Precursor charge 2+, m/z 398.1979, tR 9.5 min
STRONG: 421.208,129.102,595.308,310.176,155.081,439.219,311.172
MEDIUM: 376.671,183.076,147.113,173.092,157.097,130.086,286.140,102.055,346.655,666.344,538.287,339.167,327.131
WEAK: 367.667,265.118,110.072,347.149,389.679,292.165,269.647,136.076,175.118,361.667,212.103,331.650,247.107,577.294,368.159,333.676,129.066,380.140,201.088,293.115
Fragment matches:
ion	m/z
y(1) +K	147.113
y(2) +Y	310.176
y(3) +E	439.219
y(4) +V	538.287
y(4)(2+)	269.647
y(5) +G	595.308
y(6) +A	666.344
y(6)(2+)	333.676
b(2) +EA	201.088
y(1)-H2O	129.102
y(1)-NH3	130.086
y(2)-H2O	292.165
y(3)-H2O	421.208
y(5)-H2O	577.294
b(2)-H2O	183.076
b(4)-H2O	339.167
a(1)	102.055
a(2)	173.092
int. AG	129.066
int. GV	157.097
int. EY-CO	265.118
int. GVE	286.140
int. EY	293.115
Y immonium	136.076
Call: EAGVEYK
Certainty: firm, 99%
Monoisotopic mass: 794.3810 Da
Precursor error: +0.3 ppm
Cleavages seen: 6 of 6
From protein: Dihydrolipoyl dehydrogenase (Amuc_1689, B2UM63)
Species: Akkermansia muciniphila

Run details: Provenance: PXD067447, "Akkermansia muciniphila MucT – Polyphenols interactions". The specimen is from Akkermansia muciniphila ATCC BAA-835. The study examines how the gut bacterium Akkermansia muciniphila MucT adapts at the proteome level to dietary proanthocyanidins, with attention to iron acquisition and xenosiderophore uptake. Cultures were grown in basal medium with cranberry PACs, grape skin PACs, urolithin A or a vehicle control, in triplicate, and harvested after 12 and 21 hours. Experimental condition: strain: MucT (ATCC BAA-835); material: cells; medium: basal medium; treatment: vehicle control; time: 21 h. Protease: trypsin. Measured on Orbitrap Exploris 480 (HCD).